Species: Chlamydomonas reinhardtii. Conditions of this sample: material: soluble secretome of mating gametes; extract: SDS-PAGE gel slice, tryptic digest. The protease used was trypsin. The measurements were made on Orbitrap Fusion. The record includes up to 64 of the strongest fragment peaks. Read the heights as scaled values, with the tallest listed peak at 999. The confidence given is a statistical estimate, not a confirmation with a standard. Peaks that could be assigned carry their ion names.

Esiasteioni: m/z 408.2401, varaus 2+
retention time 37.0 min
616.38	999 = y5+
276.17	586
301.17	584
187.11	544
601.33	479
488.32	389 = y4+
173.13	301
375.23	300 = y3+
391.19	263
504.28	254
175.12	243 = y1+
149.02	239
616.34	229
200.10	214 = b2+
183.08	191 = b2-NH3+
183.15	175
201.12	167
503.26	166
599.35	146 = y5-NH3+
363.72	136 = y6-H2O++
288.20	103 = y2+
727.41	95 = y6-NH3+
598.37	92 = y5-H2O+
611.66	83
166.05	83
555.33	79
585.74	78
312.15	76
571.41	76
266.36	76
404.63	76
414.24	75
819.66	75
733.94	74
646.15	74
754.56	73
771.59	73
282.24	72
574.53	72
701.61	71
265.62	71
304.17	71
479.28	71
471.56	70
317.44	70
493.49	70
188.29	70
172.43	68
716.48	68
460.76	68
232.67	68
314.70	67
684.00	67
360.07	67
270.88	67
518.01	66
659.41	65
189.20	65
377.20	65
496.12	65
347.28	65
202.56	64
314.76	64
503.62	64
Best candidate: AQQLSIR [99%]
Modifications: none | Calculated monoisotopic mass: 814.4661 Da | Mass error: -0.6 ppm | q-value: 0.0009 | Taxon: Chlamydomonas reinhardtii | Stretches of unproven order: A1-Q2
Probable co-eluting peptide: DVPLDTR, 2+, precursor 408.22. Ions: 276.17 [y2+]; 312.15 [b3+]; 391.19 [y3+]; 504.28 [y4+]; 601.33 [y5+]